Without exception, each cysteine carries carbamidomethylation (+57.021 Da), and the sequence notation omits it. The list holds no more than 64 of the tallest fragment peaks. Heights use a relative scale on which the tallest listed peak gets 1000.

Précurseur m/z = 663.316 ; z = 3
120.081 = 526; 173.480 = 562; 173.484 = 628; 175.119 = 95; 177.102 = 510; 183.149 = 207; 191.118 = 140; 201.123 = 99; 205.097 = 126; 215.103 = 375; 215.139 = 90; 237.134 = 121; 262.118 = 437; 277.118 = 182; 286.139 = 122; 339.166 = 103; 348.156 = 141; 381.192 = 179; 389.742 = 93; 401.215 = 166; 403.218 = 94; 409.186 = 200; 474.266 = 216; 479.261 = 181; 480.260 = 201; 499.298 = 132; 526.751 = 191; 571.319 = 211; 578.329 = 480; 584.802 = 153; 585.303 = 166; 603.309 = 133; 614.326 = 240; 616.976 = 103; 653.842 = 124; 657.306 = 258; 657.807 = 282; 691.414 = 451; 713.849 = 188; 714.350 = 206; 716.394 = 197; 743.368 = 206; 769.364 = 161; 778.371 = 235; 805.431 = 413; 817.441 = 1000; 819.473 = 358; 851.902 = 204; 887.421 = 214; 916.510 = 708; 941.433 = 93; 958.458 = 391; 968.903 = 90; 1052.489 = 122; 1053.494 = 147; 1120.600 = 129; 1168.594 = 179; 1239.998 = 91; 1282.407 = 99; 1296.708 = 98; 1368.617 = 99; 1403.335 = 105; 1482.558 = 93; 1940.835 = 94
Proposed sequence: VDAFEINFSCPHGLPER (confidence 99%)
Elemental formula: C88H130N24O27S | Matched intensity: 30% | Source protein: dihydropyrimidine dehydrogenase (NADP(+)) (CHLRE_13g578750v5, A0A2K3D064) | Protein positions: 186-202 | Protein's organism: Chlamydomonas reinhardtii | Precursor neutral mass: 1986.926 Da
Identified fragments:
mz,ion
120.08,immonium F
805.43,y7
215.10,b2
657.81,y11++ iso1
657.31,y11++
778.37,y13++
887.42,y15++
571.32,y5
714.35,y12++ iso1
851.90,y14++
526.75,y9++
713.85,y12++
401.22,y3
769.36,y13-H2O++
1053.49,y9 iso1
348.16,internal-AFE
286.14,b3
1052.49,y9
175.12,y1
403.22,y7++
Another precursor seems to contribute: GFGFVTLEANAAK, 2+, precursor 662.85. Ions: b2 205.10, b3 262.12, b4 409.19, y5 474.27, y6 603.31, y7 716.39, y8 817.44, y9 916.51, y11 1120.60

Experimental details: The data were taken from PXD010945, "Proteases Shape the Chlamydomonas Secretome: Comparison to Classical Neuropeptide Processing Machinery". Source organism: Chlamydomonas reinhardtii. Soluble secretome of mating Chlamydomonas reinhardtii gametes (plus and minus mixed) was analysed to find proteases and cleaved extracellular matrix proteins such as pherophorins. Proteins were fractionated by SDS-PAGE gel slices and identified by LC-MS/MS. Runs are replicate secretome preparations without a comparison between conditions. Sample conditions: material: soluble secretome of mating gametes; extract: SDS-PAGE gel slice, tryptic digest. Digestion of the proteins employed trypsin. The instrument in this experiment was Orbitrap Fusion; ions were fragmented by HCD.